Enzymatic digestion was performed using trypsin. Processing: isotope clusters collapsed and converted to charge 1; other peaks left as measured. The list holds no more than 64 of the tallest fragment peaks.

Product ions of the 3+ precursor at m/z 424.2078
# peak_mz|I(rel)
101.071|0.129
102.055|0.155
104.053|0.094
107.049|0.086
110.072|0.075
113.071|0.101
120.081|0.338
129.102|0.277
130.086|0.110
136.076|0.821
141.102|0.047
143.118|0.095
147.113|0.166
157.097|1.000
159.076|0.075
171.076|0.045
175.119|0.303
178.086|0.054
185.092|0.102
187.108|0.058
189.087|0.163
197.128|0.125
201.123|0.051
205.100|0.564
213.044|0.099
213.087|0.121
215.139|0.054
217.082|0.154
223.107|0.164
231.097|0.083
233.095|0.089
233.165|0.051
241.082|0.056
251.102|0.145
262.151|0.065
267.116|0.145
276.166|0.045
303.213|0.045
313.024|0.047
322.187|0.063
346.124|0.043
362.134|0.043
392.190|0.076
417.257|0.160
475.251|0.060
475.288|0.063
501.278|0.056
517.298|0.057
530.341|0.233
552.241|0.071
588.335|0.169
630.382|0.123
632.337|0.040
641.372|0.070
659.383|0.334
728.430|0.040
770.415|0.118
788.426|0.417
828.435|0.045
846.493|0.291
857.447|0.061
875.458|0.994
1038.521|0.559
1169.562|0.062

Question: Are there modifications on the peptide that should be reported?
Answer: No modification to report.

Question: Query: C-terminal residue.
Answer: R = arginine.

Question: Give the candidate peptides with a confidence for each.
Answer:
* TMYSEELNKR | 0.99

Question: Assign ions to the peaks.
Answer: [(175.119, "y1"), (303.213, "y2"), (417.257, "y3"), (530.341, "y4"), (659.383, "y5"), (788.426, "y6"), (875.458, "y7"), (1038.521, "y8"), (1169.562, "y9"), (233.095, "b2"), (641.372, "y5-H2O"), (770.415, "y6-H2O"), (857.447, "y7-H2O"), (205.100, "a2"), (189.087, "internal SE-CO"), (217.082, "internal SE"), (223.107, "internal YS-CO"), (251.102, "internal YS"), (346.124, "internal SEE"), (102.055, "imm E"), (104.053, "imm M"), (136.076, "imm Y")]

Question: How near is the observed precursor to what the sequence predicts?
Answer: Compared with the calculated m/z (424.2081), the error amounts to -0.6 ppm.

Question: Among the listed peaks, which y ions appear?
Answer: y1, y2, y3, y4, y5, y6, y7, y8 and y9.

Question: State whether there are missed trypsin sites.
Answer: Missed cleavage count: 1; located after K9.